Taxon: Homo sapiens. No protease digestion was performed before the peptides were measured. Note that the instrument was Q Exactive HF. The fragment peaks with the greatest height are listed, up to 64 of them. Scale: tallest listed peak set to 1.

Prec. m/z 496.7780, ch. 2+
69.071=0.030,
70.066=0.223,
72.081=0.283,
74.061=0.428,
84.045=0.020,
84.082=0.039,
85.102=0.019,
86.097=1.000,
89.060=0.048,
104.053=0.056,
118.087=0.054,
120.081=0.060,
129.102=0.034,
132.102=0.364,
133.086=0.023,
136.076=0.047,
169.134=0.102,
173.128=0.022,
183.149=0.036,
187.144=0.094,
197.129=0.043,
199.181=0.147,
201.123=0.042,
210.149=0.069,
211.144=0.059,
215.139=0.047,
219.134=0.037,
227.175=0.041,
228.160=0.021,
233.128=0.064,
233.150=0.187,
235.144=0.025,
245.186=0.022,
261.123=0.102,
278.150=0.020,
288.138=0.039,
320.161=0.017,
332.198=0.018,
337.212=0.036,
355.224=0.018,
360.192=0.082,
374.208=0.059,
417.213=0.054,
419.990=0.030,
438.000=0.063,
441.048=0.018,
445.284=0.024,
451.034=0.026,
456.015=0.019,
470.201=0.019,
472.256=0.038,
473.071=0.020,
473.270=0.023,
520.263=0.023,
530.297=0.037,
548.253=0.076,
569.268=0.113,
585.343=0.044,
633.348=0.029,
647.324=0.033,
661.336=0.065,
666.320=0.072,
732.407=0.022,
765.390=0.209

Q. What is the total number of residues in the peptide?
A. A total of 9 residues.

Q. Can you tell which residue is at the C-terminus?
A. L/I (leucine or isoleucine).

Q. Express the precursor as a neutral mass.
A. 991.541 Da, found by subtracting 1.00728 from the m/z and multiplying the difference by 2.

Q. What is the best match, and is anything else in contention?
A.
* LPYVGMVTI [85%]
* PYVGMVTII [5%]
Different peptides fit this precursor.

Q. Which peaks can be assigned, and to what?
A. 132.102 = y1, 233.150 = y2, 211.144 = b2, 374.208 = b3, 530.297 = b5, 661.336 = b6, 215.139 = y2-H2O, 183.149 = a2, 633.348 = a6, 173.128 = internal VT-CO, 201.123 = internal VT, 233.128 = internal PY-CO, 261.123 = internal PY, 288.138 = internal VGM, 320.161 = internal YVG, 360.192 = internal PYV, 417.213 = internal PYVG, 548.253 = internal PYVGM, 647.324 = internal PYVGMV, 70.066 = imm. P, 72.081 = imm. V, 74.061 = imm. T, 86.097 = imm. L/I, 104.053 = imm. M, 136.076 = imm. Y

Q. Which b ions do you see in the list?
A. b2, b3, b5 and b6.

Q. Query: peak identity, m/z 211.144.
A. For m/z 211.144, the assignment is b2: the first 2 residues (LP), charge 1+.